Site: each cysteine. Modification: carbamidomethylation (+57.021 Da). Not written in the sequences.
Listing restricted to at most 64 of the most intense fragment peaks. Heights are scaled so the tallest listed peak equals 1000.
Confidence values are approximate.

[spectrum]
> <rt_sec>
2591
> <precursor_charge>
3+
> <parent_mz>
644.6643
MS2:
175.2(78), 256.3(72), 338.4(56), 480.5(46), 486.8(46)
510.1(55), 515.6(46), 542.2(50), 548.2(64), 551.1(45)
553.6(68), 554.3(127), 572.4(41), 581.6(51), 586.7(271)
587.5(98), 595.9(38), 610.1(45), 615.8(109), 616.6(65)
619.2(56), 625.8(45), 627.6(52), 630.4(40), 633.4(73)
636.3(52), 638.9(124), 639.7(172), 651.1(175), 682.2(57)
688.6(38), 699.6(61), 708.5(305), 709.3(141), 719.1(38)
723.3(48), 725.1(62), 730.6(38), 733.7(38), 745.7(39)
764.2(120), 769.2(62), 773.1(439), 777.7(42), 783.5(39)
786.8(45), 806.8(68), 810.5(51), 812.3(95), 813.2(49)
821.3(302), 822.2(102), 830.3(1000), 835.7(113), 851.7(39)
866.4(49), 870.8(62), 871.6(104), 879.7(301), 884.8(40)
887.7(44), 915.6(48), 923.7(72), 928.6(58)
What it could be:
* SSVNEDEAKAETIRNLR: high, 99%
Modifications: none; Precursor error: +0.1 ppm; Matched intensity: 41%; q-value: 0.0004; Residues the ladder does not order: S2-V3, E7-A8, A10-R17
Matched peaks:
  486.8 y8++
  551.1 y9++
  615.8 y16+++
  638.9 prec-H2O+++
  651.1 y11++
  708.5 y12++
  764.2 y13-H2O++ or y13-NH3++
  773.1 y13++
  830.3 y14++
  879.7 y15++ or b16++

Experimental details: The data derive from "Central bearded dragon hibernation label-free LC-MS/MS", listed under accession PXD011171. The material is from Pogona vitticeps. Digestion: trypsin. Run on Orbitrap Fusion Lumos. Expect fragment mass errors of up to 0.5 m/z.